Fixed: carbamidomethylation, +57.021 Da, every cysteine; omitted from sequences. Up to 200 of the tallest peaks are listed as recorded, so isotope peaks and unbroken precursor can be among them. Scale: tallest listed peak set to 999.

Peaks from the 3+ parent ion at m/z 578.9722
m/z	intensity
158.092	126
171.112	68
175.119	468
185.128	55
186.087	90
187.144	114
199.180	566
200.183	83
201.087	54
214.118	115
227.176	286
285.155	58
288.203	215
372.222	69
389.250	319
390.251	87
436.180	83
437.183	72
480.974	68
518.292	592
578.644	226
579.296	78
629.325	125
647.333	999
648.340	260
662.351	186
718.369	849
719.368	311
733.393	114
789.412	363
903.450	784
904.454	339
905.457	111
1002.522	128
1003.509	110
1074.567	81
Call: LLASNYAVNAAEETLR
ID confidence: high
Molecular formula: C75H123N21O26
Error: -0.0 ppm
Explained intensity: 91%
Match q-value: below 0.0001
Source protein: Probable outer membrane protein (PA4974, Q9HUJ1)
Residues: 255-270
Organism: Pseudomonas aeruginosa
Neutral mass: 1733.895 Da
Explained peaks: y1-NH3 = 158.092; internal AV = 171.112; y1 = 175.119; internal LA = 185.128; internal NA = 186.087; a2 = 199.180; a2 isotope = 200.183; internal AE = 201.087; internal VN = 214.118; b2 = 227.176; internal AVN = 285.155; y2 = 288.203; y3-NH3 = 372.222; y3 = 389.250; y3 isotope = 390.251; internal ASNY = 436.180; y4 = 518.292; y5-H2O = 629.325; y5 = 647.333; y5 isotope = 648.340; b6 = 662.351; y6 = 718.369; y6 isotope = 719.368; b7 = 733.393; y7 = 789.412; y8 = 903.450; y8 isotope = 904.454; y8 2nd isotope = 905.457; y9 = 1002.522

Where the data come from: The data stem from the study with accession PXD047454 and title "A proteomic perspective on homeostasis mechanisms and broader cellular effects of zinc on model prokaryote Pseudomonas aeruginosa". Sample organism: Pseudomonas aeruginosa PAO1. The sample: material: cells; medium: M9 minimal medium; time: 16 h (mid-log phase). The proteins underwent trypsin digestion. For these measurements the instrument was Q Exactive.